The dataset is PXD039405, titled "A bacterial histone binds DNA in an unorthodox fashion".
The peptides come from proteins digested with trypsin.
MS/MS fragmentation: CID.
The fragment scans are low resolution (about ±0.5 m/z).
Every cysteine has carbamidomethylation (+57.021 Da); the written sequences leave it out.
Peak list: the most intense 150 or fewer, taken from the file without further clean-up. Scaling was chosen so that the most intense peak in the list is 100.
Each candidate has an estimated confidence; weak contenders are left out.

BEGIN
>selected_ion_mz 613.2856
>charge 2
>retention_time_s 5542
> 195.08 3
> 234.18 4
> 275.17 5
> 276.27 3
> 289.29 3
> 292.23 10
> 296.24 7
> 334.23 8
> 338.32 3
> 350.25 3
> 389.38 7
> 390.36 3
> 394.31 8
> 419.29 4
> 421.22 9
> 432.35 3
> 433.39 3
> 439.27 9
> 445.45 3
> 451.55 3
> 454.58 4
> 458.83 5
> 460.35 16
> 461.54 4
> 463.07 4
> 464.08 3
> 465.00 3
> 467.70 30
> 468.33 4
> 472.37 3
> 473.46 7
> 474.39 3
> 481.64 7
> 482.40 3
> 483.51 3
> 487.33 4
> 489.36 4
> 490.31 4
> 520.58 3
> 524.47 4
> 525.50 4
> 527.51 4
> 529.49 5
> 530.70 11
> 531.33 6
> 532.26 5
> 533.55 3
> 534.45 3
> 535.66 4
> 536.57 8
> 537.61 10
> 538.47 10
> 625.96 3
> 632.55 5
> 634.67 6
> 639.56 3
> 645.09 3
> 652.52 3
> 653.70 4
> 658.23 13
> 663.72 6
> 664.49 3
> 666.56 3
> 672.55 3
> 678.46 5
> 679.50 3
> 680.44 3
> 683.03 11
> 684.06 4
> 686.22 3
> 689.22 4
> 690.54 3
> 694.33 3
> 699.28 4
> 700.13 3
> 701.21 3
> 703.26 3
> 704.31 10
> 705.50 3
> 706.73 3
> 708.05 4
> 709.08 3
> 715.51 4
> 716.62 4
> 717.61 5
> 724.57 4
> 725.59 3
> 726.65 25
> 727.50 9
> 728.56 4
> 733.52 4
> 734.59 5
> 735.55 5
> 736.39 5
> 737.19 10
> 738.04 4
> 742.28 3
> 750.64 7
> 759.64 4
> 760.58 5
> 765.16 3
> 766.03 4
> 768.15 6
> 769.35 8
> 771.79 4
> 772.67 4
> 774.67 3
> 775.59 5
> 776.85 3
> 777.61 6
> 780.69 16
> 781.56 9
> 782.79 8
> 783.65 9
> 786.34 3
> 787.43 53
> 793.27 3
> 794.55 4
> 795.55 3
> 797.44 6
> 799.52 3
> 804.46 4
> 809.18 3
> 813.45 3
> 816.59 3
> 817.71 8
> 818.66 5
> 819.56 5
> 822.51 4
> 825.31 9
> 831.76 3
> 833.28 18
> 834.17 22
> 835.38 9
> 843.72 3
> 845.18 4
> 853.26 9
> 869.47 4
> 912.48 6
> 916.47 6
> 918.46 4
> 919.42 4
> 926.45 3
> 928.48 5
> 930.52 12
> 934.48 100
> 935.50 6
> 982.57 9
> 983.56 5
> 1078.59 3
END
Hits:
#1 HGTPPPAEFWS: 0.99
Theoretical neutral mass: 1224.5564 Da | Matched intensity: 27% | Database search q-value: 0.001 | Source protein: DJ-1/PfpI domain-containing protein (ydeA, Q6MH78) | Taxon: Bdellovibrio bacteriovorus | Precursor neutral mass: 1224.557 Da | Order not fixed by the main ion series: H1-G2, P6-E8, W10-S11
Assigned peaks: b2 195.08, y2 292.23, b3 296.24, b8++ 394.31, y3-H2O 421.22, y3 439.27, b9++ 467.70, b5 490.31, b8 787.43, y8-H2O 912.48, b9-H2O 916.47, y8 930.52, b9 934.48, b9 13C 935.50